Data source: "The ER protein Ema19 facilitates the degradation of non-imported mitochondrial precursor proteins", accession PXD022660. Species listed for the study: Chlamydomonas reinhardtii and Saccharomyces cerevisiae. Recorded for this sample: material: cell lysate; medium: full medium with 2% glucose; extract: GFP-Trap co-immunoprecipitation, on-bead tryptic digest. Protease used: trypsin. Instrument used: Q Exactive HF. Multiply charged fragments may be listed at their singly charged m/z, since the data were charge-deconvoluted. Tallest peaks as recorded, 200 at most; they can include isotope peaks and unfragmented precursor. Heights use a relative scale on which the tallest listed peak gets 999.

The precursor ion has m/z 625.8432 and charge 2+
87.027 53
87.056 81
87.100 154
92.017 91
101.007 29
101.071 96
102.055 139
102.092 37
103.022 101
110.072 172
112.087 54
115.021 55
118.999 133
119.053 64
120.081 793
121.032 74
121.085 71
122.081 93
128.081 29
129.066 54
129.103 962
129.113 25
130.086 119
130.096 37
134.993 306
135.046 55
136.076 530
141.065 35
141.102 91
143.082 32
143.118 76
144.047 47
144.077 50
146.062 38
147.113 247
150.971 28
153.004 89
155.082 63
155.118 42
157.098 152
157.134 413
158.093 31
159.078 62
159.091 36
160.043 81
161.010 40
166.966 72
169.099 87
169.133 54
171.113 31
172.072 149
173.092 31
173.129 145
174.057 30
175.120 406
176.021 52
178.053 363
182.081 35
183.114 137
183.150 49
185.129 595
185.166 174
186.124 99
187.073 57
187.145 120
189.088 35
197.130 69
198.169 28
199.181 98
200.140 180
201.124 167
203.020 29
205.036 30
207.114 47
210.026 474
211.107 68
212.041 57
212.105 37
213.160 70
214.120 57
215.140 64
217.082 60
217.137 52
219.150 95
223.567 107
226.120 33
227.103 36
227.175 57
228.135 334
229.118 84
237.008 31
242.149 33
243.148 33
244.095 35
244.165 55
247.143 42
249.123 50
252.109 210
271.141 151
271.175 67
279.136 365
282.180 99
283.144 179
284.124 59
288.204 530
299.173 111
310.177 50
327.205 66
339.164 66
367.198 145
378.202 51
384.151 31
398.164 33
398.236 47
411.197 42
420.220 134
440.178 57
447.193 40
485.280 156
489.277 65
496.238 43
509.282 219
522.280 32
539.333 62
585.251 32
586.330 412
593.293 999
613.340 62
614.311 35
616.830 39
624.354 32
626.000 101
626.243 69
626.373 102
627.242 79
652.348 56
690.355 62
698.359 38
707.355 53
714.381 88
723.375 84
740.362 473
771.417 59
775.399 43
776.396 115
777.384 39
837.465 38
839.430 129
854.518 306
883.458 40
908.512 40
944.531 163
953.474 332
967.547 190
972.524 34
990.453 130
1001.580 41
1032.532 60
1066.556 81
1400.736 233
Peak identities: 87.056 [imm(N)], 102.055 [imm(E)], 120.081 [imm(F)], 121.085 [imm(F) 13C], 129.103 [y1-H2O], 130.086 [y1-NH3], 136.076 [imm(Y)], 147.113 [y1], 157.134 [a2], 185.129 [b2], 284.124 [internal PEG], 299.173 [internal AIN], 310.177 [y2], 327.205 [internal INV], 367.198 [y3], 420.220 [y7^2], 496.238 [y4], 593.293 [y5], 740.362 [y6], 839.430 [y7], 953.474 [y8], 1066.556 [y9]
Leading candidate: IAINVFPEGYK
ID confidence: almost certain, 99%
Modified residues: none
Molecular formula: C60H91N13O16
Mass error: +0.9 ppm
Explained intensity: 34%
Bond coverage: 9 of 10
From protein: DNA-directed RNA polymerase III subunit RPC1 (RPO31, P04051)
Residues: 1230-1240
Measured neutral mass: 1249.672 Da
Order not fixed by the main ion series: I1-A2